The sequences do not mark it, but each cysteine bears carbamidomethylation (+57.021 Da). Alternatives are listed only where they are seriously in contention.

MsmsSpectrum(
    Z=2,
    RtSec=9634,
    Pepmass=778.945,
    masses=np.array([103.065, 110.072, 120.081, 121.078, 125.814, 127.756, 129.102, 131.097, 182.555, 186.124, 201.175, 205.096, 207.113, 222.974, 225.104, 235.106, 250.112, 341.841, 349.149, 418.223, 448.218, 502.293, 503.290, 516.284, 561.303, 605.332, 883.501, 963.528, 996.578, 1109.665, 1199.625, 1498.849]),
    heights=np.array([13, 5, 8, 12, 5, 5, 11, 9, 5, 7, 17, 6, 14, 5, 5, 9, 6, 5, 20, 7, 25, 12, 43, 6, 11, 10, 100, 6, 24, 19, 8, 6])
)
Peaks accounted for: [(120.081, "Imm-F"), (207.113, "a2"), (235.106, "b2"), (349.149, "b3"), (448.218, "b4"), (561.303, "b5"), (883.501, "y8"), (996.578, "y9"), (1109.665, "y10")]
Top hit: SFNVLIPEQGIALR (90%)
Intensity explained: 51%; Cleavages seen: 5 of 13; Protein match: thioredoxin-dependent peroxiredoxin (LOC112294695, A9RVC0); Protein positions: 198-211; Species: Physcomitrium patens; Observed mass: 1555.875 Da; Order taken from the database: S1-F2, P7-R14

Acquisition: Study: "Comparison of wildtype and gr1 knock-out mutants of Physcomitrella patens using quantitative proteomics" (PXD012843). Sample species: Physcomitrium patens. Conditions of this sample: material: protonema; treatment: high light; time: 1 h; mixed genotypes: wild type background (plastid roGFP2 sensor line) and gr1 knockout. Enzyme used for proteolysis: trypsin. Measured on Q Exactive (HCD).